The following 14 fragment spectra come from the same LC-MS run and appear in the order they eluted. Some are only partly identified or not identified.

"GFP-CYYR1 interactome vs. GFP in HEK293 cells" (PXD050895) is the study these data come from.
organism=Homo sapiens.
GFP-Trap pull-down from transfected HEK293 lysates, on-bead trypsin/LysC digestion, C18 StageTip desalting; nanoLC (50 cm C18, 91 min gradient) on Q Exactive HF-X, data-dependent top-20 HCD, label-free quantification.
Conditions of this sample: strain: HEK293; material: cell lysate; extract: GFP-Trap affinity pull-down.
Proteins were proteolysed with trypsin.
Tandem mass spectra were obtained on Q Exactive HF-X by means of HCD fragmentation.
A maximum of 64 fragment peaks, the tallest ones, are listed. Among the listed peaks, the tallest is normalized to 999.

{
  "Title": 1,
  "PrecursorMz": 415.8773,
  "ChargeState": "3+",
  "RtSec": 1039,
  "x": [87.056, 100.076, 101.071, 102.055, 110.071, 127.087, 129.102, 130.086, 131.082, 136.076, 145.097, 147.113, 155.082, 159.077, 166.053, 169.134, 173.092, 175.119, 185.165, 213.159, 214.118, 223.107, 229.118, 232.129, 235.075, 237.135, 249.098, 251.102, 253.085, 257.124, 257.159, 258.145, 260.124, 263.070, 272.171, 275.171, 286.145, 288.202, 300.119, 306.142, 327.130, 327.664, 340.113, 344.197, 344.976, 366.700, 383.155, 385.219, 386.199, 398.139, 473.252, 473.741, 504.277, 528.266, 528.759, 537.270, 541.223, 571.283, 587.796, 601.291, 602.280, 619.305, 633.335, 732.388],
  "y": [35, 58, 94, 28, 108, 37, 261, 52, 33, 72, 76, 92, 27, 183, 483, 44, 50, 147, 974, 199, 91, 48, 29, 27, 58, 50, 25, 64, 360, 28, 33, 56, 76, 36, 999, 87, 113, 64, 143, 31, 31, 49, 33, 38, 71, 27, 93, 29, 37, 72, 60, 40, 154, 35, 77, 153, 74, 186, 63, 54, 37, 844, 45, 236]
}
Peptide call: ATQEENRELR
Confidence: 70%
Next best: none close
Identified fragments: 87.056 [Imm-N] | 101.071 [Imm-Q] | 102.055 [Imm-E] | 145.097 [a2] | 155.082 [b2-H2O] | 173.092 [b2] | 175.119 [y1] | 288.202 [y2] | 344.197 [y5^2] | 528.266 [y8-H2O^2] | 528.759 [y8-NH3^2] | 537.270 [y8^2] | 541.223 [b5-H2O] | 587.796 [y9^2]

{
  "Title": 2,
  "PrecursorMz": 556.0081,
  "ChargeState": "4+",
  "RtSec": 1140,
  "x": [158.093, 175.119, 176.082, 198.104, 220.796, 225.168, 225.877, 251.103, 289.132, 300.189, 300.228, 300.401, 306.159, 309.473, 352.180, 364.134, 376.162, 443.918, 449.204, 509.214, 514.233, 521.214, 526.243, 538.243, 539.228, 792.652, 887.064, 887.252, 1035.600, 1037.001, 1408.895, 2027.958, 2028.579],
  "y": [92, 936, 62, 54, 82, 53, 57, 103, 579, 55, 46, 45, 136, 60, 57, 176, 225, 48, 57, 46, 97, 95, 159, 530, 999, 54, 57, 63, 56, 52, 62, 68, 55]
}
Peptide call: none found

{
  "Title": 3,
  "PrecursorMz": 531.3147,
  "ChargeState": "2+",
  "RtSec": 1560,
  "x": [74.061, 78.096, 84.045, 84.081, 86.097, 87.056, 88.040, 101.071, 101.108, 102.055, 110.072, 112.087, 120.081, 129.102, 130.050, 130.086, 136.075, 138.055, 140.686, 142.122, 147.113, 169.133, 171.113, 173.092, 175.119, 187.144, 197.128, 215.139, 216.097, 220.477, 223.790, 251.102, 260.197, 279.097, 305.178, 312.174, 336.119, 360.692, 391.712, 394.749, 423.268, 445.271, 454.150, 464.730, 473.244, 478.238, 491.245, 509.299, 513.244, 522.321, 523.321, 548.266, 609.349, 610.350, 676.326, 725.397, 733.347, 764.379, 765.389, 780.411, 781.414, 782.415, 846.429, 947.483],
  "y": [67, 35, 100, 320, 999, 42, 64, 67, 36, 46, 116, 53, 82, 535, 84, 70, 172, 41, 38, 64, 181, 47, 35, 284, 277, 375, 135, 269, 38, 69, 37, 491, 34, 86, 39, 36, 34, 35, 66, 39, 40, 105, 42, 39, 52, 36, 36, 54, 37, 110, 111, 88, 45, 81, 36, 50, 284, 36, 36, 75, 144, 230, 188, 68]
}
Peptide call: no reliable match

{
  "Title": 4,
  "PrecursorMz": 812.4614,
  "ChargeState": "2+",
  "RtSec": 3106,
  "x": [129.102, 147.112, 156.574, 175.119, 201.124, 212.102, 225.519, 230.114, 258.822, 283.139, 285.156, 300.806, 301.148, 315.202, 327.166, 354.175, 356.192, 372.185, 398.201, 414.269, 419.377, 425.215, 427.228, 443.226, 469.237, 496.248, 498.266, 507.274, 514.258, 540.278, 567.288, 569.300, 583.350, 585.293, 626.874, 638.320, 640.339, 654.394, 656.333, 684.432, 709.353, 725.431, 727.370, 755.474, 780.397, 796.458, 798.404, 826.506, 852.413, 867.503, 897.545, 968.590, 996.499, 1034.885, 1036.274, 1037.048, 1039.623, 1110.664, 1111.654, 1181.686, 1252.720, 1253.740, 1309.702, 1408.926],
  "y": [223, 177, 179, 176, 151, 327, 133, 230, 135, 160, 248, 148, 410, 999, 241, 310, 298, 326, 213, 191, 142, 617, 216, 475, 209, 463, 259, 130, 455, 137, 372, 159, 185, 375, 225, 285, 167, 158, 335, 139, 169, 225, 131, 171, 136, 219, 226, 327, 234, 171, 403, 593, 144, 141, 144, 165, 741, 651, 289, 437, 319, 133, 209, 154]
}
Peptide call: none found

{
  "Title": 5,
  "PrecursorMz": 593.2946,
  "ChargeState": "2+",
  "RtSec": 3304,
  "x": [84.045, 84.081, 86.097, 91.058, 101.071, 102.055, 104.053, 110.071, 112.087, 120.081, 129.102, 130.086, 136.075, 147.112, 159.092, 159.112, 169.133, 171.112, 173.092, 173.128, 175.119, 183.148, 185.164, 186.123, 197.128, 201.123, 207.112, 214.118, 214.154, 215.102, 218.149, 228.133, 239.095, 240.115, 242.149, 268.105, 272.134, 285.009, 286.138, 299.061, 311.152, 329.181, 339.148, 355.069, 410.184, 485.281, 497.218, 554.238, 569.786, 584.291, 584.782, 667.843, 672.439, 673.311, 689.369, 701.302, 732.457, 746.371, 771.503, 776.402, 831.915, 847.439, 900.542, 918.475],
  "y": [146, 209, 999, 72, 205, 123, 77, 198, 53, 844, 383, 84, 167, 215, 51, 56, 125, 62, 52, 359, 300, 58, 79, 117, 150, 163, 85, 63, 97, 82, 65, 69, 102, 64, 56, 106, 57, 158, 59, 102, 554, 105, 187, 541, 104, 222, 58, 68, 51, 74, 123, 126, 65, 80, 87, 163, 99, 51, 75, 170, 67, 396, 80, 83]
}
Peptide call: no reliable match

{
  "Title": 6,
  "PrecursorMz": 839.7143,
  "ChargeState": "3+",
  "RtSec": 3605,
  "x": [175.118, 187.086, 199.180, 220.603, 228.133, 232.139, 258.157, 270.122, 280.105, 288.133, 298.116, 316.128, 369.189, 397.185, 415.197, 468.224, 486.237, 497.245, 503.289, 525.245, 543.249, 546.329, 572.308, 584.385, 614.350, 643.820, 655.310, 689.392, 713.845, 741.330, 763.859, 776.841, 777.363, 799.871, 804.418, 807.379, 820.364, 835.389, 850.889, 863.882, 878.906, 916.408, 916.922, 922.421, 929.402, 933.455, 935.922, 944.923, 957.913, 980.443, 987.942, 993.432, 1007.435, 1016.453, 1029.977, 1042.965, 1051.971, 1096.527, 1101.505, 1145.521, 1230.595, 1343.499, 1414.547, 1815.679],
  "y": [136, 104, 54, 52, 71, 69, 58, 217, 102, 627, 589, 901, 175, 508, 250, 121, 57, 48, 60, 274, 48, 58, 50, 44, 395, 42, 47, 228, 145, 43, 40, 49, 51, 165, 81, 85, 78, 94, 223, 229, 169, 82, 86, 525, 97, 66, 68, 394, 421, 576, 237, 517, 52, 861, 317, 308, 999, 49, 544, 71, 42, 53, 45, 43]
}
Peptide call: no confident match

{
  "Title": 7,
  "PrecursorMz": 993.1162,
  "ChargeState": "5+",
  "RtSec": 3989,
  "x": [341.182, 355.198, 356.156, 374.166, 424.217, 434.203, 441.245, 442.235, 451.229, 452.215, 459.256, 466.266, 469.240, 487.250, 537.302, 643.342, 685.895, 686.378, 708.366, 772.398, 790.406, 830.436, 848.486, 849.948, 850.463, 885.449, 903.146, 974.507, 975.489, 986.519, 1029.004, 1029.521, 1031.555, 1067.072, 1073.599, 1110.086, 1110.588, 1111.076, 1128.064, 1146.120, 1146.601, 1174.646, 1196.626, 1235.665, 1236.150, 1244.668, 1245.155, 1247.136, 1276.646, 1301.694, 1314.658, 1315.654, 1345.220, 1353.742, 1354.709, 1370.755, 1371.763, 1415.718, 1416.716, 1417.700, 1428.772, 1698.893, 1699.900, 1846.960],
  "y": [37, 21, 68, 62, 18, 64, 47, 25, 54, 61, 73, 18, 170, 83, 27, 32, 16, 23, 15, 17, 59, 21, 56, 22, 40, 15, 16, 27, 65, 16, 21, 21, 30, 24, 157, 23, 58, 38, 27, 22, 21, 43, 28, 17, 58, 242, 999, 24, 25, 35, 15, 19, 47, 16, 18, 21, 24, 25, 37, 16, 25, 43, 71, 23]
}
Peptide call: no reliable match

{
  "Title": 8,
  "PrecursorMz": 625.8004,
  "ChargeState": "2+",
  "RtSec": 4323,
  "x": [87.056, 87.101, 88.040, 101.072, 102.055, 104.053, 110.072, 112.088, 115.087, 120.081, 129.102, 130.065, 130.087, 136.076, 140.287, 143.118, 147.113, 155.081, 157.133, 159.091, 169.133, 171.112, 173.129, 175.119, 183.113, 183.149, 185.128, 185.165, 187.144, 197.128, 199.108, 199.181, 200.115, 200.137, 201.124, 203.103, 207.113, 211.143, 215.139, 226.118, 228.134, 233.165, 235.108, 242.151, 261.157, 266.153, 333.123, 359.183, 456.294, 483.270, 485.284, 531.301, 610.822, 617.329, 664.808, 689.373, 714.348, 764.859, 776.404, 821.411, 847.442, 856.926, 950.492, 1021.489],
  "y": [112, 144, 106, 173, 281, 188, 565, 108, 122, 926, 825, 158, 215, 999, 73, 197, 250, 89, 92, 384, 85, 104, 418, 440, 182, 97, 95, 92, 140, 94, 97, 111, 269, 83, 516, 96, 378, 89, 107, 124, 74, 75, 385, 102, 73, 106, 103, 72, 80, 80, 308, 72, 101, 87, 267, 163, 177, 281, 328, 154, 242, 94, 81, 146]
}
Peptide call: not identified

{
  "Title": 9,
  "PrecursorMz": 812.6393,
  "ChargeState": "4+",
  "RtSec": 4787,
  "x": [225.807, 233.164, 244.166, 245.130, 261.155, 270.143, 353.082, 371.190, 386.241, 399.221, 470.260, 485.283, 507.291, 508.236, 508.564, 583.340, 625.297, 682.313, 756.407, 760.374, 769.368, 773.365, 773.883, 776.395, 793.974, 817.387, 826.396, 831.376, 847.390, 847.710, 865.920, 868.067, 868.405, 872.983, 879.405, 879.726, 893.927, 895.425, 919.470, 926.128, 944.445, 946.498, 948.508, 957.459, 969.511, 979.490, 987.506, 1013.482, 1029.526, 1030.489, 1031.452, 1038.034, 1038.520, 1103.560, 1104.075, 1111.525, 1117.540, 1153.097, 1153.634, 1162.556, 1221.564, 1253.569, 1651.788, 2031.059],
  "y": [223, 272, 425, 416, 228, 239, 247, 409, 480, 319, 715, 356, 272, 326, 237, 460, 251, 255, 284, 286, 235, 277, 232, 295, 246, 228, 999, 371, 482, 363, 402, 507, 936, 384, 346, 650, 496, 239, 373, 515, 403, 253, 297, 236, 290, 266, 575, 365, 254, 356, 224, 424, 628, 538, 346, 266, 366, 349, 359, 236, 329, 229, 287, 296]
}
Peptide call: not identified

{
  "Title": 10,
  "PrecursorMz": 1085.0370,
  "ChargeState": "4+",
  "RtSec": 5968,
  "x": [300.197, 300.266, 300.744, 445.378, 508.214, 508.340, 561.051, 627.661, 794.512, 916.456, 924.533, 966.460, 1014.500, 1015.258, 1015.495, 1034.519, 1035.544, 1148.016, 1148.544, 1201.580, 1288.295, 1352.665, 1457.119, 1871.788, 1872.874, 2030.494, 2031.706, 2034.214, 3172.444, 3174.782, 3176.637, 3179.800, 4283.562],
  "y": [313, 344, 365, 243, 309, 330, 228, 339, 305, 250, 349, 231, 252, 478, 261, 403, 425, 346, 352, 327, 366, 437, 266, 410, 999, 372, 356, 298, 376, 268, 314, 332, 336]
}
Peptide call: unassigned

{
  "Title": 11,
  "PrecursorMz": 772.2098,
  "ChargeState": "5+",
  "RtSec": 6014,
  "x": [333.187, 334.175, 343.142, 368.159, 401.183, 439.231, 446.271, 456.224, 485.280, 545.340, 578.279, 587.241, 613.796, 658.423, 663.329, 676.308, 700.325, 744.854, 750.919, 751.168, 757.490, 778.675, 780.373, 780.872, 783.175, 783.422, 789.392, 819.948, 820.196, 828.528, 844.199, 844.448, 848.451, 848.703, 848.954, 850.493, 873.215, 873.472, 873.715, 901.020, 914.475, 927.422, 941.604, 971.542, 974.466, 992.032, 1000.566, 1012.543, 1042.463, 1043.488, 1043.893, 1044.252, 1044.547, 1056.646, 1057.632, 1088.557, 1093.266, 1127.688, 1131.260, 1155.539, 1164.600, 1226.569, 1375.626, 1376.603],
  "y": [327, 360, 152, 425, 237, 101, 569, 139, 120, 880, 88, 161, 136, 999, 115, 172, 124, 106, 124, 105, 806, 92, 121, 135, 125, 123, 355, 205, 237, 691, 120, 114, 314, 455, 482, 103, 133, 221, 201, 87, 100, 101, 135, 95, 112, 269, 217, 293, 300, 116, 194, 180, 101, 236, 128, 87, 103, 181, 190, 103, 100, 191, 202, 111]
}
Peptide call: unknown
A peptide near this m/z would explain some peaks: SFVPNMIGGASQADLAVLVISAR, 3+, precursor 772.75. Ions: 333.187 [y3] | 334.175 [b3] | 446.271 [y4] | 545.340 [y5] | 658.423 [y6] | 676.308 [b6] | 757.490 [y7] | 789.392 [b7] | 828.528 [y8] | 1056.646 [y10] | 1375.626 [b14]

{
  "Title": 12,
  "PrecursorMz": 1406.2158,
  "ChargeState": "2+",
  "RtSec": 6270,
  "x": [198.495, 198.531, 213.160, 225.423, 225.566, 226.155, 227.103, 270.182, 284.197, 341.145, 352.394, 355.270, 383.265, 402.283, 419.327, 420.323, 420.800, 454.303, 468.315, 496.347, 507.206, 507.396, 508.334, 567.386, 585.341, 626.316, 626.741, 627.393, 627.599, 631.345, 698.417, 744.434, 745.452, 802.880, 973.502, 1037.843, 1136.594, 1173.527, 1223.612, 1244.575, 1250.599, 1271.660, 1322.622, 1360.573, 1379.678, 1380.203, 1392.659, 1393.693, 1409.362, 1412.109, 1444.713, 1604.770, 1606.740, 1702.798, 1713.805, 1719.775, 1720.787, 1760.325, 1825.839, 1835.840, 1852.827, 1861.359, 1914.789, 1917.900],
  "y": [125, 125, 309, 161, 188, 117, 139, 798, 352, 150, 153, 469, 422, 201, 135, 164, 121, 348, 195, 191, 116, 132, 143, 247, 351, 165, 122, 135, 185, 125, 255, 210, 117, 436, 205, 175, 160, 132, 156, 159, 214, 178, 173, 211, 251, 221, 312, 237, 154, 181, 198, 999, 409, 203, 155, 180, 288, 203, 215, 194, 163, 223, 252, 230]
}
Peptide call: AVLLVAHPPCPSPAASMPALDSEDAPVR
Confidence: 40%
Next best: HADHSSLTLGSGSSTTRLTQGIGRSQR as its M+1 isotope, probability 20%
Identified fragments (first sequence): 284.197 [b3] | 496.347 [b5] | 567.386 [b6] | 1713.805 [y17]

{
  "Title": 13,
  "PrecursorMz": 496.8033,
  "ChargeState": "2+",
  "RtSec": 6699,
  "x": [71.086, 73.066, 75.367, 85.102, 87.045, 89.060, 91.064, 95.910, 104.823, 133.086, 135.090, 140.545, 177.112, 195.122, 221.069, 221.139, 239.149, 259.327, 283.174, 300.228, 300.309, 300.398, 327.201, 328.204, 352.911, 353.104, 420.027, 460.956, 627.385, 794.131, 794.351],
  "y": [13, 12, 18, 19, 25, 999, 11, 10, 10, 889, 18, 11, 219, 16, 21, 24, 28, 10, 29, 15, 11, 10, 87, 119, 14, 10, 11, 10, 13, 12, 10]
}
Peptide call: unassigned

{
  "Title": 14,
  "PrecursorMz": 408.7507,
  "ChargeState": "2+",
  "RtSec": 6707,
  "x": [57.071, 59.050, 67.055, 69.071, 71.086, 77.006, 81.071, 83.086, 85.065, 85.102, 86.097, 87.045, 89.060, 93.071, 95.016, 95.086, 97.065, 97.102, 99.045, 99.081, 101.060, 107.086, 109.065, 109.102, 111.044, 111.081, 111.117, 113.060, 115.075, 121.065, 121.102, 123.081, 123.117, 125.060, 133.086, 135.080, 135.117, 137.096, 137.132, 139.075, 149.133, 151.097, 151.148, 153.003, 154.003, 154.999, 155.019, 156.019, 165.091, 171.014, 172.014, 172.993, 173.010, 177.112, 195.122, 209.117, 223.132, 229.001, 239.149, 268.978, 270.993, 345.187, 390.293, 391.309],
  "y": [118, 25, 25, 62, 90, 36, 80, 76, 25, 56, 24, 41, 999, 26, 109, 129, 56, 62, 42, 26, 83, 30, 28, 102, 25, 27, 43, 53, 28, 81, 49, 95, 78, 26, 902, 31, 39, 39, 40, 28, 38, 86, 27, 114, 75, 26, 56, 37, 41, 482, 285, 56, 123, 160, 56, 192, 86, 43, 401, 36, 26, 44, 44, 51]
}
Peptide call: not identified